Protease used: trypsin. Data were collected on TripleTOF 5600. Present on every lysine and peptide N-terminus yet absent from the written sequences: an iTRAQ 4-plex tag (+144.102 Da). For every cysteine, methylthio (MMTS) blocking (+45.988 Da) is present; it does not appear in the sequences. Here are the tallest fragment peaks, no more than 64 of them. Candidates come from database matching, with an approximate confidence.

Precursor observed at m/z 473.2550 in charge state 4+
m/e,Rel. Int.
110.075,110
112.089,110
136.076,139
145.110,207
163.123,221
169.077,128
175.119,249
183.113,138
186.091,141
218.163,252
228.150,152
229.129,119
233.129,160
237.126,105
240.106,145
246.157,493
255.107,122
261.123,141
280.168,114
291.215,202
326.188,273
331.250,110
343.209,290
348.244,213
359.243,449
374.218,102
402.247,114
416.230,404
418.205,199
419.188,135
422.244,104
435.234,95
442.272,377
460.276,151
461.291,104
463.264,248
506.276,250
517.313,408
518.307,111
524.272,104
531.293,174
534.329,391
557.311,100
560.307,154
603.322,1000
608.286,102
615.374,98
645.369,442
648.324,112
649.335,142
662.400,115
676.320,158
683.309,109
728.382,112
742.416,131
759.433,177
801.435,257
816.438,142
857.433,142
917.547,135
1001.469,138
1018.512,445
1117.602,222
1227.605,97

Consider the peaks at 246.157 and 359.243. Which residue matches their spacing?
Subtraction gives 113.086, which matches the residue mass of leucine or isoleucine (L/I) (113.084).

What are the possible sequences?
TLTGQQVGSDRPYPAR - 0.99

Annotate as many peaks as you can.
136.08 imm(Y); 145.11 intact tag; 175.12 y(1); 218.16 a(1); 229.13 y(2)-17; 233.13 internal-PY-28; 246.16 b(1); 261.12 internal-PY; 326.19 y(3)-17; 331.25 a(2); 343.21 y(3); 359.24 b(2); 442.27 b(3)-18; 506.28 y(4); 517.31 b(4); 603.32 y(5); 645.37 b(5); 759.43 y(6); 857.43 y(7)-17; 1001.47 y(9)-17; 1018.51 y(9); 1227.61 y(11)-18

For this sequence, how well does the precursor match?
From the calculated m/z, 473.2542, an error of +1.7 ppm follows.

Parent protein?
3-demethoxyubiquinol 3-hydroxylase (coq7, A0A2W1K112), residues 16 to 31.

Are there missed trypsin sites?
No site was missed.